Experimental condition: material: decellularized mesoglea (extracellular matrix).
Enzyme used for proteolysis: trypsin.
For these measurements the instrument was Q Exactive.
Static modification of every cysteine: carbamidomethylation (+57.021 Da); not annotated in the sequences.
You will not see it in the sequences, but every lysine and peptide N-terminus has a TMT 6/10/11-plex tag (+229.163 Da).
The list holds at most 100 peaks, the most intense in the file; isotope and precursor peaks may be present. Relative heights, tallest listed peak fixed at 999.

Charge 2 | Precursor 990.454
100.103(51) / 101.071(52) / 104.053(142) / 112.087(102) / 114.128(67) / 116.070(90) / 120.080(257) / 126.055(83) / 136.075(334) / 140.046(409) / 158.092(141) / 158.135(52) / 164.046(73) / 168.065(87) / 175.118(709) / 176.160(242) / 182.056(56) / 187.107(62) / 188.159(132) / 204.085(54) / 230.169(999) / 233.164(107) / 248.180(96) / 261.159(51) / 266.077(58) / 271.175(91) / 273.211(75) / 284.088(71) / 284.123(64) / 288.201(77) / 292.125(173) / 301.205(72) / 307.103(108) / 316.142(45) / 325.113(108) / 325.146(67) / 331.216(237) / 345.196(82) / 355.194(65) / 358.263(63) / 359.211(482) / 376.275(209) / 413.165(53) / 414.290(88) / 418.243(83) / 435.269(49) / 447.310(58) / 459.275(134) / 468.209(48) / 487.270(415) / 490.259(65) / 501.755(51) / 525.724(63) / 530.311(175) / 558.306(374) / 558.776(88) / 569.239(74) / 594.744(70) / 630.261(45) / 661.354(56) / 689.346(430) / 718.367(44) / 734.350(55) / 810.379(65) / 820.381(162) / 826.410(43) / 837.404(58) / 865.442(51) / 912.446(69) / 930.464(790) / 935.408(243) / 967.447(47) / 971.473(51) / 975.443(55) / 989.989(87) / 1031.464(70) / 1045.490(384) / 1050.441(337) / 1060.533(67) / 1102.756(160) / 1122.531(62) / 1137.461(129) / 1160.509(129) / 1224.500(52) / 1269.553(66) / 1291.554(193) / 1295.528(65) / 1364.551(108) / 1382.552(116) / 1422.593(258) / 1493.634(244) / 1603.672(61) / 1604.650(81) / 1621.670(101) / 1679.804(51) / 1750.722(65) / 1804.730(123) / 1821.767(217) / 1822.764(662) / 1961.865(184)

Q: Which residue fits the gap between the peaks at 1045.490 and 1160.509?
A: A gap of 115.019 fits aspartate (D), residue mass 115.027.

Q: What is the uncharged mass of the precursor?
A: Applying (m/z − 1.00728) × 2 yields 1978.893 Da.

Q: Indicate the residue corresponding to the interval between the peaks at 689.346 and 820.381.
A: Delta = 131.035; match: methionine (M) (residue mass 131.040).

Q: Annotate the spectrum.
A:
175.118: y1 +R
288.201: y2 +I
435.269: y3 +F
930.464: y8
1045.490: y9 +D
1160.509: y10 +D
1291.554: y11 +M
1422.593: y12 +M
1493.634: y13 +A
1621.670: y14 +Q
359.211: b1 +E
487.270: b2 +Q
558.306: b3 +A
689.346: b4 +M
820.381: b5 +M
935.408: b6 +D
1050.441: b7 +D
1137.461: b8 +S
1224.500: b9 +S
1295.528: b10 +A
1382.552: b11 +S
158.092: y1-17
271.175: y2-17
418.243: y3-17
826.410: y7-17
912.446: y8-18
1603.672: y14-18
1604.650: y14-17
1364.551: b11-18
331.216: a1
459.275: a2
530.311: a3
661.354: a4
233.164: FI-28 internal
261.159: FI internal
101.071: Imm-Q
104.053: Imm-M
112.087: Imm-R-17
120.080: Imm-F
136.075: Imm-Y
230.169: cleaved tag

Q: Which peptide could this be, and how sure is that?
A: EQAMMDDSSASYFIR
Posterior probability: 0.99

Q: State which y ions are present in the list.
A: y1, y2, y3, y8, y9, y10, y11, y12, y13 and y14.

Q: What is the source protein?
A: Uncharacterized protein (NEMVEDRAFT_v1g203746, A7RXU4), residues 254 to 268.

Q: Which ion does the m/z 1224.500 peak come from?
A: That peak, m/z 1224.500, is b9: the first 9 residues (EQAMMDDSS), charge 1+.